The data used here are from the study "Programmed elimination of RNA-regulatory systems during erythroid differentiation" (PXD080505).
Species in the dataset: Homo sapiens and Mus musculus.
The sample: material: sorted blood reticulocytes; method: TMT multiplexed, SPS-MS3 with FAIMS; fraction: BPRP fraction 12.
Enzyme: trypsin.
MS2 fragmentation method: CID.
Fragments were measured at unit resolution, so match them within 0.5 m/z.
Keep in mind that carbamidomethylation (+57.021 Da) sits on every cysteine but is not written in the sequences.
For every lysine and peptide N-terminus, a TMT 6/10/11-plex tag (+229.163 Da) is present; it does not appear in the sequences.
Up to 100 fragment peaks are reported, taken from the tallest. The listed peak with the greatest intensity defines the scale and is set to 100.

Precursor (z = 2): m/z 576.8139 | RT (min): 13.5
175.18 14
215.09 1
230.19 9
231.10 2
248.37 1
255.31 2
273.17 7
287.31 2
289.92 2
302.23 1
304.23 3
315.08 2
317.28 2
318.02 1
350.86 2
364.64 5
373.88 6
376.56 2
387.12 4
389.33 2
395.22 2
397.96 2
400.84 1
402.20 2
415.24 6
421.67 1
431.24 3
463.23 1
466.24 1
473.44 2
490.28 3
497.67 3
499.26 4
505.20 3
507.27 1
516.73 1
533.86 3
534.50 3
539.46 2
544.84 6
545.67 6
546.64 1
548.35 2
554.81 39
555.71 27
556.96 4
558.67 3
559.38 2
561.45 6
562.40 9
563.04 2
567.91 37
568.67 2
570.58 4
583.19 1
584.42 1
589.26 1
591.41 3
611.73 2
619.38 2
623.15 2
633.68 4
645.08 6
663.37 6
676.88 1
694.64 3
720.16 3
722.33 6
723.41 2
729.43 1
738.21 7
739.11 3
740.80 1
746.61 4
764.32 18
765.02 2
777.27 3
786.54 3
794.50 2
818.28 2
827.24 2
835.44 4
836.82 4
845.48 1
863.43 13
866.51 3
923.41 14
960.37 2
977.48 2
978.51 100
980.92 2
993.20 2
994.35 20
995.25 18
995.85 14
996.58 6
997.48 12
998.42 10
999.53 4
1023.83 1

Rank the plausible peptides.
GQFTTVDR, near certain

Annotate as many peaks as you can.
175.18 y1; 273.17 y2-NH3; 415.24 b2; 490.28 y4; 562.40 b3; 567.91 prec-H2O++; 591.41 y5; 663.37 b4; 764.32 b5; 863.43 b6; 866.51 y7; 978.51 b7